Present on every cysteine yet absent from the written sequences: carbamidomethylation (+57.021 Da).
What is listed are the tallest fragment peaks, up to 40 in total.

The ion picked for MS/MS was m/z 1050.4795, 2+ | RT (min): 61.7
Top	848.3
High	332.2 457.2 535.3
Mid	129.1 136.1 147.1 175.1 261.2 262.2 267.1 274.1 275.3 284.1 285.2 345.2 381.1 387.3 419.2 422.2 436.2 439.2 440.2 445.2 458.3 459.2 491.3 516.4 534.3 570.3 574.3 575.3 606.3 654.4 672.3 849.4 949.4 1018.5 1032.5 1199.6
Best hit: (ac)-NQGDLPAYSYTPPYTDGAK (85%)
Mods: acetylation on the N-terminus
Molecular formula: C94H134N22O33
Calculated monoisotopic mass: 2098.9484 Da
Precursor mass error: -1.9 ppm
Explained intensity: 51%
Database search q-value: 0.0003
Observed mass: 2098.944 Da
Order not shown by the fragments: N1-Q2, G3-D4, P6-Y8, S9-Y10, T15-D16, G17-A18
Marked peaks: 147.1 (y1) | 275.3 (y3) | 491.3 (y5) | 654.4 (y6) | 848.3 (y8) | 949.4 (y9) | 1199.6 (y11) | 285.2 (b2) | 457.2 (b4) | 570.3 (b5) | 267.1 (b2-H2O) | 439.2 (b4-H2O) | 440.2 (b4-NH3) | 129.1 (y1-H2O or a1) | 136.1 (Y immonium) | 458.3 (b4 isotope) | 849.4 (y8 isotope)

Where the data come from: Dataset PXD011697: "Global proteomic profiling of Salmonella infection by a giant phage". The specimen is from Salmonella phage SPN3US. Experimental condition: material: cells; medium: M9CA medium with glucose. The peptides come from proteins digested with trypsin. Acquisition instrument: Orbitrap Fusion Lumos. Fragment m/z values are accurate only to about 0.5.